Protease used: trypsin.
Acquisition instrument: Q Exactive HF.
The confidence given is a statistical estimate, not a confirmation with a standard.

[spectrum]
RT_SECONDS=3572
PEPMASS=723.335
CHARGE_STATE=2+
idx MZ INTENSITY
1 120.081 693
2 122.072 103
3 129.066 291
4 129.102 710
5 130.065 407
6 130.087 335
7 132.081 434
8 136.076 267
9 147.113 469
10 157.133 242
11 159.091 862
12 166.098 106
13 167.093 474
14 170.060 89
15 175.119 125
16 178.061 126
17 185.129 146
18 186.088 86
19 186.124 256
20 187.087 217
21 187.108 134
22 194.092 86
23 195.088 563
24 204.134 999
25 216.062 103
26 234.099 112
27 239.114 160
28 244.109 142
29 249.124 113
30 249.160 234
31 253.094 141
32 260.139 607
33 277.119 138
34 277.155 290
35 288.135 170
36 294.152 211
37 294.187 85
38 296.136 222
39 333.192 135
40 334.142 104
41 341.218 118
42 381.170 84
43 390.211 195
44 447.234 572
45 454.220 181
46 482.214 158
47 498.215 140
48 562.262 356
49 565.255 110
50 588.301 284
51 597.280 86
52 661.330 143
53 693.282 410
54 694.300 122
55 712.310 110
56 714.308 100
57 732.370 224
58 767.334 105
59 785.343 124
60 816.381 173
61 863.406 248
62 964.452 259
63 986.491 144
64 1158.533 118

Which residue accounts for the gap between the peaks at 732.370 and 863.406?
They sit 131.036 apart, and that matches methionine (M) (residue mass 131.040).

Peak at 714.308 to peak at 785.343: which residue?
The difference is 71.035, which corresponds to alanine (A), residue mass 71.037.

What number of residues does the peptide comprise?
Its length is 13 residues.

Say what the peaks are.
147.11 → y1 +K
204.13 → y2 +G
390.21 → y3 +W
447.23 → y4 +G
562.26 → y5 +D
661.33 → y6 +V
732.37 → y7 +A
863.41 → y8 +M
964.45 → y9 +T
1158.53 → y11 +GH
288.14 → b2 +TW
482.21 → b4 +GH
714.31 → b6 +TM
785.34 → b7 +A
129.10 → y1-H2O
130.09 → y1-NH3
186.12 → y2-H2O
187.11 → y2-NH3
565.26 → b5-H2O
767.33 → b7-H2O
260.14 → a2
454.22 → a4
296.14 → GHT internal
159.09 → imm. W

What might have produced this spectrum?
TWGHTMAVDGWGK (very strong)

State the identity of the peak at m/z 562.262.
m/z 562.262 corresponds to y5, i.e. the last 5 residues (DGWGK), charge 1+.